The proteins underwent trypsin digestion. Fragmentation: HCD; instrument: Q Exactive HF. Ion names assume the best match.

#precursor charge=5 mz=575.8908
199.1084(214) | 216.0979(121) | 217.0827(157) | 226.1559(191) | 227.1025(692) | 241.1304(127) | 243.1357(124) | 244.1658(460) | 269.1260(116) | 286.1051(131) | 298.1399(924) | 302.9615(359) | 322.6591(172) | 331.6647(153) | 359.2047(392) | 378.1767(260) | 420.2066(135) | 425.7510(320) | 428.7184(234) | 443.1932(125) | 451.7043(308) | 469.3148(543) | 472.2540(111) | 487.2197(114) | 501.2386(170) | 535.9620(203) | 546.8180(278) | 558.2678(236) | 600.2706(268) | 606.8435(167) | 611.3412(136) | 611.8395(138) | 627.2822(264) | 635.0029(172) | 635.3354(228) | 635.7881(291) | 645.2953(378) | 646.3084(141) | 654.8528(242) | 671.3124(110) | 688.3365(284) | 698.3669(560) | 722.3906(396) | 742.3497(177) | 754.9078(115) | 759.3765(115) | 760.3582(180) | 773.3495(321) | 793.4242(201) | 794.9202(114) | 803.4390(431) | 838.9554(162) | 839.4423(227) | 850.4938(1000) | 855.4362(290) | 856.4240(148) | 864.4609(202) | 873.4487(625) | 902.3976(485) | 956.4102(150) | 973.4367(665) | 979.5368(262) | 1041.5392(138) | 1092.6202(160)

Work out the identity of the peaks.
y2 244.1658
y4 469.3148
y7 850.4938
y7²⁺ 425.7510
y8 979.5368
y9 1092.6202
y9²⁺ 546.8180
y10²⁺ 611.3412
y11²⁺ 654.8528
y12²⁺ 698.3669
y13²⁺ 754.9078
y14²⁺ 803.4390
y14³⁺ 535.9620
y15²⁺ 838.9554
y17³⁺ 635.0029
b4 501.2386
b5 558.2678
b6 645.2953
b7 773.3495
b8 902.3976
b8²⁺ 451.7043
b9 973.4367
b9²⁺ 487.2197
b11²⁺ 600.2706
b12²⁺ 635.7881
y2-H2O 226.1559
y14-NH3²⁺ 794.9202
b2-NH3 241.1304
b6-H2O 627.2822
b7-H2O²⁺ 378.1767
b8-NH3²⁺ 443.1932
b9-NH3 956.4102
internal PE-CO 199.1084
internal SQ 216.0979
internal SE 217.0827
internal PE 227.1025
internal EL 243.1357
internal EAP 298.1399
y10²⁺ isotope 611.8395
y17³⁺ isotope 635.3354

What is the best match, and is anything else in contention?
TRQDGSQEAPEAPLSSELEPFHPKPK
Conf.: 99%

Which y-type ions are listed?
y2, y4, y7, y8, y9, y10, y11, y12, y13, y14, y15 and y17.

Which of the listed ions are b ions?
b4, b5, b6, b7, b8, b9, b11 and b12.

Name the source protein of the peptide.
Mediator of DNA damage checkpoint protein 1 (MDC1, Q14676), residues 1081 to 1106.